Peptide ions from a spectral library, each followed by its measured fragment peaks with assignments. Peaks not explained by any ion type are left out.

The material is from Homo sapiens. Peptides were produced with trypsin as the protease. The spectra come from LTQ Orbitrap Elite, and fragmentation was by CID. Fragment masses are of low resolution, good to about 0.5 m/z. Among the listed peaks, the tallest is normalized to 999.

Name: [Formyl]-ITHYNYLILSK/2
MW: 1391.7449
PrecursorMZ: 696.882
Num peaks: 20
234.14 106 y2
347.24 494 y3
380.25 357 b3
460.28 119 y4
543.22 298 b4
575.80 804 y9++
626.40 254 y10++
657.37 125 b5
820.34 580 b6
821.54 110 b6 M+1
850.50 669 y7
851.60 225 y7 M+1
933.51 871 b7
934.46 404 b7 M+1
1013.51 999 y8
1014.64 550 y8 M+1
1028.50 106 b8-H2O
1046.56 698 b8
1159.78 376 b9
1160.69 247 b9 M+1
Certainty: highly likely